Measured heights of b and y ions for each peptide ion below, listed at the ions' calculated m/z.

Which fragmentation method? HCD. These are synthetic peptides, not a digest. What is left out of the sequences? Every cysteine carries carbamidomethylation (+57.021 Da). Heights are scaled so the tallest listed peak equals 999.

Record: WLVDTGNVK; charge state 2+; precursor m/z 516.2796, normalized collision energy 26
147.113 (30) <y1>,
246.181 (20) <y2>,
300.171 (350) <b2>,
360.224 (10) <y3>,
399.239 (40) <b3>,
417.246 (70) <y4>,
518.293 (160) <y5>,
615.314 (10) <b5>,
633.320 (300) <y6>,
732.389 (999) <y7>,
845.473 (230) <y8>

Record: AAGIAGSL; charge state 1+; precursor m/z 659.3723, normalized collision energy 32
132.102 (50) <y1>,
143.081 (130) <b2>,
200.103 (839) <b3>,
219.134 (330) <y2>,
276.155 (130) <y3>,
313.187 (999) <b4>,
347.193 (220) <y4>,
384.224 (250) <b5>,
441.246 (90) <b6>,
460.277 (40) <y5>,
517.298 (70) <y6>,
528.278 (90) <b7>,
588.335 (40) <y7>

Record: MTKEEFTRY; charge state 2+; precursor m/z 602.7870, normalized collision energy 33
182.081 (90) <y1>,
233.095 (80) <b2>,
338.182 (40) <y2>,
361.190 (20) <b3>,
439.230 (70) <y3>,
486.743 (380) <y7++>,
490.233 (90) <b4>,
512.250 (60) <b8++>,
537.267 (180) <y8++>,
586.298 (220) <y4>,
619.276 (20) <b5>,
715.341 (519) <y5>,
844.384 (999) <y6>,
972.479 (390) <y7>,
1073.526 (180) <y8>

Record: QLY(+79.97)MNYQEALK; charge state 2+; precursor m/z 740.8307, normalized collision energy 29
147.113 (559) <y1>,
242.150 (300) <b2>,
260.197 (470) <y2>,
331.234 (519) <y3>,
460.277 (519) <y4>,
485.180 (150) <b3>,
498.745 (40) <y8++>,
588.335 (460) <y5>,
616.220 (40) <b4>,
676.801 (80) <y10++>,
751.398 (819) <y6>,
865.441 (999) <y7>,
893.326 (50) <b6>,
996.482 (899) <y8>,
1239.512 (859) <y9>,
1352.596 (50) <y10>

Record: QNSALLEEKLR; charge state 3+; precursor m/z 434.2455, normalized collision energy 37
175.119 (380) <y1>,
208.653 (20) <y3++>,
243.109 (30) <b2>,
273.174 (30) <y4++>,
288.203 (260) <y2>,
337.695 (40) <y5++>,
394.237 (240) <y6++>,
401.178 (20) <b4>,
416.298 (320) <y3>,
450.779 (80) <y7++>,
486.298 (20) <y8++>,
529.814 (10) <y9++>,
545.341 (599) <y4>,
674.383 (999) <y5>,
787.467 (509) <y6>,
900.551 (120) <y7>,
971.588 (30) <y8>

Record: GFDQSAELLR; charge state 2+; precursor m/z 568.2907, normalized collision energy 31
175.119 (200) <y1>,
205.097 (320) <b2>,
288.203 (170) <y2>,
320.124 (210) <b3>,
401.287 (230) <y3>,
448.183 (20) <b4>,
530.330 (270) <y4>,
535.215 (20) <b5>,
601.367 (509) <y5>,
688.399 (999) <y6>,
816.457 (280) <y7>,
931.484 (609) <y8>

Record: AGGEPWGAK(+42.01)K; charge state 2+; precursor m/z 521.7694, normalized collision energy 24
129.066 (30) <b2>,
147.113 (50) <y1>,
186.087 (80) <b3>,
315.130 (330) <b4>,
317.218 (50) <y2>,
364.708 (410) <y6++>,
388.255 (20) <y3>,
412.183 (20) <b5>,
445.277 (110) <y4>,
457.740 (30) <y8++>,
486.251 (50) <y9++>,
598.262 (30) <b6>,
631.356 (60) <y5>,
726.321 (10) <b8>,
728.409 (999) <y6>,
857.452 (20) <y7>,
896.426 (40) <b9>,
914.473 (50) <y8>,
971.495 (30) <y9>